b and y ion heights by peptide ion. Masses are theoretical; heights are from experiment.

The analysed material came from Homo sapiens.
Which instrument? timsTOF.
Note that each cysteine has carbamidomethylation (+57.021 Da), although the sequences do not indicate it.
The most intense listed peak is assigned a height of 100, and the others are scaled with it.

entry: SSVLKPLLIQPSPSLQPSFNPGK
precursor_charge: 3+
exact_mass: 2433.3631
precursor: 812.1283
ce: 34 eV
mass: [301.187, 415.230, 540.345, 562.298, 588.871, 678.351, 742.381, 746.383, 838.540, 874.442, 951.624, 987.526, 1079.682, 1258.643, 1263.767, 1355.695]
I: [68, 32, 77, 100, 41, 71, 55, 59, 55, 36, 35, 59, 63, 68, 22, 62]
label: ["y3", "y4", "b10++", "y5", "b11++", "y13++", "y14++", "y7", "b8", "y8", "b9", "y9", "b10", "y12", "b12", "y13"]

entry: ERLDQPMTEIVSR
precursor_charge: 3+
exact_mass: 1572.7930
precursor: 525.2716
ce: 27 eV
mass: [361.219, 370.190, 466.747, 474.303, 486.234, 514.262, 603.346, 607.298, 642.321, 704.394, 835.434, 870.414, 932.487, 971.461, 1100.504]
I: [16, 18, 23, 42, 17, 25, 18, 9, 100, 38, 7, 8, 13, 8, 6]
label: ["y3", "b6++", "y8++", "y4", "b8++", "b4", "y5", "b10++", "b5", "y6", "y7", "b7", "y8", "b8", "b9"]

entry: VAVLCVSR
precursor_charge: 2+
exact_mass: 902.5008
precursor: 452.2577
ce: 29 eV
mass: [262.151, 361.219, 383.265, 521.250, 634.334, 642.364, 733.403, 804.440]
I: [24, 30, 26, 97, 100, 7, 69, 50]
label: ["y2", "y3", "b4", "y4", "y5", "b6", "y6", "y7"]

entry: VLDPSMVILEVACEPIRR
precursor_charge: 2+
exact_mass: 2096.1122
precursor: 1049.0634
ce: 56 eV
mass: [512.271, 541.357, 643.312, 742.380, 855.464, 901.467, 968.549, 1129.578, 1242.662, 1355.746]
I: [42, 28, 100, 49, 68, 52, 79, 63, 67, 9]
label: ["b5", "y4", "b6", "b7", "b8", "y7", "b9", "y9", "y10", "y11"]

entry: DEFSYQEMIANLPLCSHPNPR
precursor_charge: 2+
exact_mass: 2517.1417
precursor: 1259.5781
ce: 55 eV
mass: [272.172, 483.267, 1077.526, 1143.466, 1190.610, 1304.653]
I: [100, 44, 54, 36, 69, 52]
label: ["y2", "y4", "y9", "b9", "y10", "y11"]

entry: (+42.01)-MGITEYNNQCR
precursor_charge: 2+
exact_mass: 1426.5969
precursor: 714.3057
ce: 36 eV
mass: [175.119, 463.208, 574.254, 577.251, 737.317, 1084.448]
I: [72, 66, 75, 100, 72, 65]
label: ["y1", "y3", "b5", "y4", "b6", "y8"]

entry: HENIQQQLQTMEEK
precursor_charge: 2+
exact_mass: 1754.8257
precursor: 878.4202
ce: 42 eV
mass: [381.152, 405.198, 494.236, 536.238, 622.294, 637.286, 750.353, 765.345, 878.411, 878.429, 991.496, 1006.487, 1119.554, 1220.602, 1262.604]
I: [69, 18, 4, 22, 32, 33, 27, 24, 100, 70, 5, 37, 18, 20, 23]
label: ["b3", "y3", "b4", "y4", "b5", "y5", "b6", "y6", "b7", "y7", "b8", "y8", "b9", "b10", "y10"]

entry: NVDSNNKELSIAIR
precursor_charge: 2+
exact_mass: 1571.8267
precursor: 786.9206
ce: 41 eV
mass: [329.146, 359.240, 472.324, 530.221, 559.356, 672.440, 772.358, 801.483, 929.578, 1157.664, 1244.696]
I: [43, 69, 27, 32, 100, 49, 53, 86, 65, 59, 40]
label: ["b3", "y3", "y4", "b5", "y5", "y6", "b7", "y7", "y8", "y10", "y11"]

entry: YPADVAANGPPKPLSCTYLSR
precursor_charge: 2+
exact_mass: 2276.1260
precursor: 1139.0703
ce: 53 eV
mass: [538.298, 956.447, 999.493, 1053.500, 1096.546]
I: [78, 77, 83, 27, 100]
label: ["y4", "b10", "y8", "b11", "y9"]